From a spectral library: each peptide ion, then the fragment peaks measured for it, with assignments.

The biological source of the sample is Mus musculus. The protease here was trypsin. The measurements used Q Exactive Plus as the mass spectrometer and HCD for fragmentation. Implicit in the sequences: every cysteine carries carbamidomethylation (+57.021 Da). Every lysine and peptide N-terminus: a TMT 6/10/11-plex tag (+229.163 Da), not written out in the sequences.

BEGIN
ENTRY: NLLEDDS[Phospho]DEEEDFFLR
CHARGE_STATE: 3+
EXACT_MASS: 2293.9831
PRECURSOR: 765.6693
102.055[40][imm(E)] 103.054[4] 116.071[4] 120.081[61][imm(F)] 157.061[3] 158.092[6][y1-NH3+]
167.045[3] 175.119[59][y1+] 185.056[13] 195.076[4] 199.071[5] 213.051[7]
213.086[4] 217.081[5][int ED-CO] 227.066[8][int ED-H2O] 228.098[7] 229.119[10] 230.170[17][intact tag]
231.061[7][int DD] 231.097[3][int EE-CO] 233.164[4] 241.082[17][int EE-H2O] 243.133[7][int LE] 245.077[13][int ED]
254.077[4] 259.092[14][int EE] 263.103[4][int DF] 271.176[10][y2-NH3+] 272.088[3] 282.072[4]
285.694[4] 288.203[35][y2+] 296.087[6] 300.083[21] 314.098[10] 325.113[4]
342.093[5] 342.203[5] 344.213[35][b1+] 356.109[7][int DEE-H2O] 372.177[5] 374.122[4][int DEE]
376.275[13] 392.146[4][int EDF] 397.097[7] 411.116[4] 415.109[14] 418.245[5][y3-NH3+]
429.126[9] 429.302[17][a2+] 435.271[44][y3+] 456.293[5] 457.297[100][b2+] 471.245[4][int LLED]
480.135[4] 494.298[4] 508.130[5] 512.270[5] 525.258[4] 526.141[13]
534.263[6] 542.386[7][a3+] 543.269[5] 544.152[9] 548.261[7] 557.267[15]
558.821[4] 561.357[9] 569.379[5] 570.381[97][b3+] 582.340[61][y4+] 600.286[3]
612.782[5] 621.788[11] 655.184[4] 657.851[7] 671.428[8][a4+] 690.398[6]
697.367[47][y5+] 699.425[73][b4+] 716.456[3] 796.436[4][b5-H2O+] 808.400[10][y6-H2O+] 814.452[41][b5+]
814.891[6] 819.439[6] 826.409[52][y6+] 831.475[3] 929.477[10][b6+] 932.525[4]
936.430[4] 937.440[14][y7-H2O+] 955.451[45][y7+] 998.500[6][b7-H3PO4+] 1048.476[5] 1066.485[9][y8-H2O+]
1084.492[12][y8+] 1095.514[4] 1113.525[14][b8-H3PO4+] 1242.569[7][b9-H3PO4+]
END
How sure: 99%

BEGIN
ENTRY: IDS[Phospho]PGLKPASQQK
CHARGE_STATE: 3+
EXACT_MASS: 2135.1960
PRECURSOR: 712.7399
101.071[3][imm(Q)] 102.055[5] 110.072[7] 120.081[3] 133.043[7] 136.076[9]
157.133[2] 158.137[3] 159.133[3] 173.150[3] 175.119[6] 175.157[3]
176.160[5] 188.160[3] 227.102[3] 230.170[54][intact tag] 246.128[3] 248.181[2]
272.171[3] 312.178[7] 313.243[3] 315.259[7][a1+] 343.254[10][b1+] 360.282[2]
376.276[20][y1+] 407.301[4] 411.262[2] 444.261[3][y6++] 458.281[28][b2+] 472.610[2]
473.292[2] 490.321[7] 504.335[4][y2+] 527.303[56][b3-H3PO4+] 545.313[4] 548.861[5]
558.873[5] 562.364[3] 576.363[12][b7-H3PO4++] 577.354[25] 585.370[9] 591.304[3]
596.979[13] 599.386[4] 611.356[2] 613.381[13] 616.388[4] 622.891[13][y7++]
625.344[12] 625.429[4] 625.853[9] 629.637[11] 632.397[4][y3+] 634.676[3]
663.384[3] 667.326[3] 674.080[8] 679.435[6][y8++] 679.752[13] 680.080[100][precursor-H3PO4+++]
681.369[6] 685.753[8] 686.084[62] 690.322[3] 690.442[6] 697.397[4]
706.401[4] 706.739[8][precursor-H2O+++] 707.943[3][y9++] 719.425[7][y4+] 755.349[3] 755.967[5]
756.469[62][y10++] 769.946[5] 790.472[3] 790.980[8][y11-H3PO4++] 799.984[4] 839.978[3]
840.463[4] 840.988[3] 848.491[5][y12-H3PO4++] 850.468[4] 887.514[33][y6+] 894.435[2]
894.965[11] 905.025[4] 932.050[3] 940.557[11] 941.053[19] 943.955[3]
949.565[3] 950.054[5] 950.560[7] 951.544[6] 952.023[3] 986.016[4]
990.042[5] 1153.557[3] 1353.803[3] 1354.811[4]
END
How sure: 99%

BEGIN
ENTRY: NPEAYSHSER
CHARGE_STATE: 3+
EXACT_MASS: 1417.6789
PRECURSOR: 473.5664
102.055[5][imm(E)] 110.072[93][imm(H)] 112.087[15][imm(R-NH3)] 115.087[10] 132.102[11] 136.062[5]
136.064[7] 136.076[100][imm(Y)] 139.087[33] 141.102[11] 147.113[9] 153.102[5]
157.109[8][y1-H2O+] 158.092[9][y1-NH3+] 167.081[20] 175.119[58][y1+] 176.160[9] 184.108[10]
185.092[9] 195.076[12] 199.109[5] 212.104[17] 213.087[5] 225.098[13]
226.119[5] 230.170[94][intact tag] 254.162[24] 264.631[25][y4++] 271.660[6] 277.144[6]
285.656[9] 308.146[15][y5++] 308.697[9] 320.172[6] 330.270[9] 331.209[5]
333.710[5] 334.212[14] 342.705[5] 343.208[10] 344.213[96][b1+] 345.212[15]
345.881[14] 365.685[9] 368.205[10] 369.225[47] 372.224[16] 376.276[62]
378.207[5] 378.543[14] 388.721[27] 391.194[33][y3+] 398.872[34] 413.233[23]
422.745[12] 423.749[56] 425.262[9] 432.752[24] 434.579[26] 439.930[8]
440.916[10] 441.251[12] 441.605[28] 441.893[11] 445.296[14] 447.604[18]
455.786[51] 456.312[19] 468.269[9] 469.792[9] 477.325[13] 483.792[5]
504.322[5] 511.222[9][y4-NH3+] 514.282[12] 517.818[23] 518.321[89] 527.327[20]
528.252[34][y4+] 542.312[13][a3+] 553.341[14] 553.838[35] 562.840[10] 563.274[27]
567.308[16] 570.307[50][b3+] 570.381[8] 573.283[11] 591.287[17] 592.348[11]
613.349[5][a4+] 615.285[48][y5+] 632.316[12] 641.345[56][b4+] 657.405[12] 666.414[16]
776.412[5][a5+] 778.349[18][y6+] 804.404[10][b5+] 849.388[17][y7+]
END
How sure: 99%

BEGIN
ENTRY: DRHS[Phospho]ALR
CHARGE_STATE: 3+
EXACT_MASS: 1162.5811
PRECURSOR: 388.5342
110.072[13][imm(H)] 112.086[3][imm(R-NH3)] 115.086[1] 116.070[2] 158.092[2][y1-NH3+] 175.119[10][y1+]
230.169[2][intact tag] 237.155[2] 251.153[5][b2++] 283.163[3][y5-H3PO4++] 285.010[2] 288.203[1][y2+]
289.666[1] 297.172[4] 305.685[3] 311.169[2][b3-NH3++] 319.682[2][b3++] 325.213[3]
335.867[1] 336.194[1] 343.223[10] 344.532[2] 345.197[7][b1+] 349.871[12]
350.201[21] 352.700[3] 354.193[5][b4-H3PO4++] 355.071[6] 355.543[2] 355.875[100][precursor-H3PO4+++]
359.239[3][y3+] 361.214[7][y6-H3PO4++] 361.879[22] 370.233[1] 370.270[33] 375.713[3]
428.261[12][y4-H3PO4+] 432.258[4] 441.263[1] 446.260[3] 446.751[2] 454.247[3]
454.746[4] 455.254[7] 456.250[6] 459.278[3] 484.272[1][b2-NH3+] 501.296[3][b2+]
565.320[4][y5-H3PO4+]
END
How sure: 99%